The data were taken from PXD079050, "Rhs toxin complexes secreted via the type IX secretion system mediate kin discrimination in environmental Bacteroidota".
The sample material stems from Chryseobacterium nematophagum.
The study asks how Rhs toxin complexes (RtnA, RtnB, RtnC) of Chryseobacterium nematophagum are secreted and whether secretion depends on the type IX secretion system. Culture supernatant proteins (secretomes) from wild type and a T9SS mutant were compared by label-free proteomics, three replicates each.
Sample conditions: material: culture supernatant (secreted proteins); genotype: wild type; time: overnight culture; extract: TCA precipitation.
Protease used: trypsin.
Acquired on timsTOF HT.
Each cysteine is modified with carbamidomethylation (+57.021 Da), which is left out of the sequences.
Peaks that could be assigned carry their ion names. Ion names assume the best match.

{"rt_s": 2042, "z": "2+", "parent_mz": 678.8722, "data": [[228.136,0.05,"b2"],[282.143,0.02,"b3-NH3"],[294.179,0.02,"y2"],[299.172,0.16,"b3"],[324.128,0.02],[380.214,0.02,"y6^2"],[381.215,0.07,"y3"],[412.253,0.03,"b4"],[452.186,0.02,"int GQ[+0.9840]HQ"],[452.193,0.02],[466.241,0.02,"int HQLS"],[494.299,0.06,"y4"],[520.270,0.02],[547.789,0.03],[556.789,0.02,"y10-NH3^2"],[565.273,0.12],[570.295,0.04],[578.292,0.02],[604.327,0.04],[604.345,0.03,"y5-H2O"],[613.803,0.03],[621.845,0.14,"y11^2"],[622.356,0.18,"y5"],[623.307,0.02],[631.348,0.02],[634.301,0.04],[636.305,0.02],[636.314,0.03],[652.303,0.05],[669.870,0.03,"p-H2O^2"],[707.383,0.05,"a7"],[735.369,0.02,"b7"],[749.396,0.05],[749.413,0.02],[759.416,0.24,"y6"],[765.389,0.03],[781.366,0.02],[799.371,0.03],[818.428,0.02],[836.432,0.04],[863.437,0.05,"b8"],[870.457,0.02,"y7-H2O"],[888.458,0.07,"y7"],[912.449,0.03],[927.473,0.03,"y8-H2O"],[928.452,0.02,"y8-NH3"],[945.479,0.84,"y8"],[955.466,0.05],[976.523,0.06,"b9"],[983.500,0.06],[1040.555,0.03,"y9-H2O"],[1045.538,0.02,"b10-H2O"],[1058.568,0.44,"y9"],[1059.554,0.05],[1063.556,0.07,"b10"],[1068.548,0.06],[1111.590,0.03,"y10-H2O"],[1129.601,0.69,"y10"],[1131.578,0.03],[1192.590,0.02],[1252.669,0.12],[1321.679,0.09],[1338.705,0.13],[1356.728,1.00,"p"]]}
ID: NLAIGQ[+0.9840]HQLSFK - 99%
Intensity explained: 77% | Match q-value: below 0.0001 | Precursor neutral mass: 1355.730 Da | Order not shown by the fragments: F11-K12